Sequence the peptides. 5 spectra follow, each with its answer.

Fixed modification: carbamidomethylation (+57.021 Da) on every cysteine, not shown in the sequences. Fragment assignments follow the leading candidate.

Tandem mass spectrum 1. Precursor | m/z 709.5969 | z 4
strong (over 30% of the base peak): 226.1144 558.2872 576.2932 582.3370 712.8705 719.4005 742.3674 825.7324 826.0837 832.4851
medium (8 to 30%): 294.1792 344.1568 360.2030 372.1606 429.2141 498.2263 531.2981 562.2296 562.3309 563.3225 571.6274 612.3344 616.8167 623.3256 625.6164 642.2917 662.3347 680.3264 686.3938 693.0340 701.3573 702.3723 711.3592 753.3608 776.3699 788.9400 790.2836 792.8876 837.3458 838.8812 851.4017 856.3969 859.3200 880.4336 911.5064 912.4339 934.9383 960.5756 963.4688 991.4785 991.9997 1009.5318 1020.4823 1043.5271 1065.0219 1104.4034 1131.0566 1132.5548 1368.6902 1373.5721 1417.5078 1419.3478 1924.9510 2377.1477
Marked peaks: y4 (582.3370) | y5 (719.4005) | y5^2+ (360.2030) | y6 (832.4851) | y7 (960.5756) | y8^2+ (562.3309) | y11^2+ (712.8705) | y12^2+ (792.8876) | y13^3+ (571.6274) | y15 (1924.9510) | y16^2+ (991.4785) | y17^2+ (1065.0219) | b5 (576.2932) | y5-NH3 (702.3723) | b3-H2O (344.1568) | b5-H2O (558.2872) | internal PYTIMF (753.3608)
Best match: TPYTIMFGPDKCGEDYKLHFIFR - very high
Chemical formula: C132H191N31O35S2; Mass error: +0.9 ppm; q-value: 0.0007; Observed mass: 2834.358 Da

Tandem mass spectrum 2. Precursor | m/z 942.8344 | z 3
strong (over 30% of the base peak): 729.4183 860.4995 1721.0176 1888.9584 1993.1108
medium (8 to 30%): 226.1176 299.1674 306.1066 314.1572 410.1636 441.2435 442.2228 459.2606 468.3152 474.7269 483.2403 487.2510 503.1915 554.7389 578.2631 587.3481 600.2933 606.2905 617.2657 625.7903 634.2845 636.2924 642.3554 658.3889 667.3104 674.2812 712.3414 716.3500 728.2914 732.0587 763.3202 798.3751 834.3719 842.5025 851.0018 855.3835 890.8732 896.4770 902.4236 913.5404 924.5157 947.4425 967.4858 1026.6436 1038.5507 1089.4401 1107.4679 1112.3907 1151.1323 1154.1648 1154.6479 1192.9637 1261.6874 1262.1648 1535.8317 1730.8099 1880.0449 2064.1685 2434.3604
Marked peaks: y4 (459.2606) | y5 (587.3481) | y6 (658.3889) | y7 (729.4183) | y8 (842.5025) | y9 (913.5404) | y10 (1026.6436) | y17^2+ (860.4995) | y18 (1880.0449) | y19 (1993.1108) | y20 (2064.1685) | y23 (2434.3604) | b3 (306.1066) | b6 (634.2845) | b7 (763.3202) | b8 (834.3719) | b9 (947.4425) | b10 (1107.4679) | y4-H2O (441.2435) | y4-NH3 (442.2228) | b5-H2O (503.1915) | b6-NH3 (617.2657) | a6 (606.2905) | internal PQ (226.1176) | internal INA (299.1674)
Best match: M[+15.9949]SASQLEALCPQVINAALALAAKPQSK - very high
Chemical formula: C121H208N34O39S2; Mass error: +1.2 ppm; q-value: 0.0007; Observed mass: 2825.481 Da

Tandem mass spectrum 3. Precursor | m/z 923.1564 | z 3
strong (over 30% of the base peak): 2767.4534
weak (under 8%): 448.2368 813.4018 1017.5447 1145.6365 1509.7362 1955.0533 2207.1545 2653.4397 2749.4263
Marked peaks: y4 (448.2368) | y9 (1017.5447) | y10 (1145.6365) | y17 (1955.0533) | b7 (813.4018) | b13 (1509.7362) | b19 (2207.1545) | precursor (2767.4534)
Best match: DIDVVRDPVEEELLKEVEVIEATK - high
Chemical formula: C121H203N29O44; Mass error: -2.3 ppm; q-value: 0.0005; Observed mass: 2766.447 Da

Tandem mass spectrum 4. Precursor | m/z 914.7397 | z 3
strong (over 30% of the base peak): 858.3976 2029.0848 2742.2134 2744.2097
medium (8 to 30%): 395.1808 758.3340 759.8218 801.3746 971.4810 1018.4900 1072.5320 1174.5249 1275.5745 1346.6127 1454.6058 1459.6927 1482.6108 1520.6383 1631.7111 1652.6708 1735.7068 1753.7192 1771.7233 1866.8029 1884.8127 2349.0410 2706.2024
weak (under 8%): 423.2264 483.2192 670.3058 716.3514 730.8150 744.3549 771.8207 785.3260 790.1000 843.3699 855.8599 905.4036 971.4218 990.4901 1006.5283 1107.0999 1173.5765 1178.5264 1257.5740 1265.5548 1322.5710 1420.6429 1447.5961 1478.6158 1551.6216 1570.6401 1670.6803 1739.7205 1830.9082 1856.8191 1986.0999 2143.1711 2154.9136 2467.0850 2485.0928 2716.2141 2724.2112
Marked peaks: y3 (423.2264) | y6 (744.3549) | y7 (801.3746) | y8 (858.3976) | y9 (971.4810) | y10 (1072.5320) | y11 (1173.5765) | y13 (1420.6429) | y21^2+ (1174.5249) | y22 (2485.0928) | b3 (395.1808) | b6 (758.3340) | b7 (905.4036) | b8 (1018.4900) | b9 (1178.5264) | b10 (1265.5548) | b11 (1322.5710) | b12 (1482.6108) | b13^2+ (785.3260) | b14 (1670.6803) | b15 (1771.7233) | b16 (1884.8127) | b17^2+ (971.4218) | b22 (2467.0850) | y14-NH3^2+ (730.8150) | b13-H2O (1551.6216) | b14-H2O (1652.6708) | b15-H2O (1753.7192) | b16-H2O (1866.8029) | b20-H2O (2154.9136) | a8 (990.4901) | a12 (1454.6058) | a16 (1856.8191) | precursor (2742.2134)
Best match: AWHPEHFLCSGCSTTLGGSSFFEK - very high
Chemical formula: C122H172N32O37S2; Mass error: -1.1 ppm; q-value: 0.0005; Observed mass: 2741.197 Da

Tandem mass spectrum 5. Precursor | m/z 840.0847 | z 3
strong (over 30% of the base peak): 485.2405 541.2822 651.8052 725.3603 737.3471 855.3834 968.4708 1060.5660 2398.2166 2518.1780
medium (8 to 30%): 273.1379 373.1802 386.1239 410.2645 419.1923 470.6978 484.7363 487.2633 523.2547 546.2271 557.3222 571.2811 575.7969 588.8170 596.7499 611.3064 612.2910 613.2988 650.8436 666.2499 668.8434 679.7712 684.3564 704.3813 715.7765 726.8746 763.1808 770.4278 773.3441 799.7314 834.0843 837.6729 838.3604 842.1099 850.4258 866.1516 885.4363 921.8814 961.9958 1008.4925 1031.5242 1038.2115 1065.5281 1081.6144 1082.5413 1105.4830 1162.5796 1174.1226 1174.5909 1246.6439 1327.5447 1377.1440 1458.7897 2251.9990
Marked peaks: y7 (850.4258) | y10^2+ (612.2910) | y11^2+ (668.8434) | b7 (855.3834) | b8 (968.4708) | b7-NH3 (838.3604) | precursor-H2O^3+ (834.0843)
Best match: FLTDQSYIDVLPEFQDSYPIK - high
Chemical formula: C118H172N24O37; Mass error: +0.3 ppm; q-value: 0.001; Observed mass: 2517.232 Da

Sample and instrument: In terms of species, the sample is from Mus musculus. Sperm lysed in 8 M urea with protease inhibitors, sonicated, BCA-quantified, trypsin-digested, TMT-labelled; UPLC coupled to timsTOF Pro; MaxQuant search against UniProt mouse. Protease for the digest: trypsin. Acquired on timsTOF Pro. Note that fragments of known charge are reported as if singly charged.